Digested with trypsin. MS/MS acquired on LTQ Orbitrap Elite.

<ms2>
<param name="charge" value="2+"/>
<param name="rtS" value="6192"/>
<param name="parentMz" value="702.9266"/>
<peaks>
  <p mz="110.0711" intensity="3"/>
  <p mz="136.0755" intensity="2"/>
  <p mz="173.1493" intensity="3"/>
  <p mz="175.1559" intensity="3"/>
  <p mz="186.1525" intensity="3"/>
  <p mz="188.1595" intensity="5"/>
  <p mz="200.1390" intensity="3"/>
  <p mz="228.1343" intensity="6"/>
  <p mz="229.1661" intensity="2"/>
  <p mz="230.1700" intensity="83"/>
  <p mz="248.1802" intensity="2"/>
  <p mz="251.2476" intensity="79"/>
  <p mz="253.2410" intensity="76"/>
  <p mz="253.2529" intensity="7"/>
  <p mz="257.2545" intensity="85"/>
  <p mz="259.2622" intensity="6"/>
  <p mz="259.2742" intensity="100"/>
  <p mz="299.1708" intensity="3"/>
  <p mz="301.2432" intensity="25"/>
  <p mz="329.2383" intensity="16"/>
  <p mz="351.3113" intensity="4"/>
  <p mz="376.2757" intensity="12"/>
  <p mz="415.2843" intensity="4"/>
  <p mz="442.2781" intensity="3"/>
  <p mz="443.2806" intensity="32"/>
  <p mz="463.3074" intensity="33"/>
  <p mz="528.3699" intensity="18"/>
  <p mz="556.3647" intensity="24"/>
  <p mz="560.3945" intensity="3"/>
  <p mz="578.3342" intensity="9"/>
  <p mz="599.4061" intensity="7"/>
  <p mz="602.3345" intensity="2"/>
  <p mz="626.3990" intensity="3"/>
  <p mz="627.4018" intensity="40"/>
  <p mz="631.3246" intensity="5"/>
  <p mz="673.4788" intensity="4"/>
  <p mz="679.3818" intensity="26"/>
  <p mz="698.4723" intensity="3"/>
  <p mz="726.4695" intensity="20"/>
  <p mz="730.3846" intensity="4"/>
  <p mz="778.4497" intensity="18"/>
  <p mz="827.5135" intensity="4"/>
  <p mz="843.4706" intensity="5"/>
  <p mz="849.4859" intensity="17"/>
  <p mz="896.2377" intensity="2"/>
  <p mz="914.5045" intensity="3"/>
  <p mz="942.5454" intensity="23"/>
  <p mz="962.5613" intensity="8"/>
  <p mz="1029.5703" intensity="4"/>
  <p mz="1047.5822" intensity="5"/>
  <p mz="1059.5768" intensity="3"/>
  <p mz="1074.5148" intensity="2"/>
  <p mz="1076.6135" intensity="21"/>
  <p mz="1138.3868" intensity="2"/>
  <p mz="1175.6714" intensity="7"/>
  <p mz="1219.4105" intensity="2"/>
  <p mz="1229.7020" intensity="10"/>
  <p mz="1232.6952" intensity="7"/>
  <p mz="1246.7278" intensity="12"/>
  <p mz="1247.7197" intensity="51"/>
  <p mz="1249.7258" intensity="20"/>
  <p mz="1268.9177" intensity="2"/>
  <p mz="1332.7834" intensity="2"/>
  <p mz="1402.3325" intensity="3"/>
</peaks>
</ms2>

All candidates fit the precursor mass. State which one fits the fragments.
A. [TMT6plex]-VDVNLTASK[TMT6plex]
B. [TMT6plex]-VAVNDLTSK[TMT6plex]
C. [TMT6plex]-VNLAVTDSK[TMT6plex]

Option C. Matching the b and y ions to the spectrum gives 6 for A, 6 for B and 15 for C.

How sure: very strong
Annotation:
mz,ion
376.2757,y1
463.3074,y2
578.3342,y3
679.3818,y4
778.4497,y5
849.4859,y6
1076.6135,y8
329.2383,b1
443.2806,b2
556.3647,b3
627.4018,b4
726.4695,b5
827.5135,b6
942.5454,b7
1029.5703,b8
301.2432,a1
415.2843,a2
528.3699,a3
599.4061,a4
698.4723,a5
299.1708,int NLA
230.1700,whole tag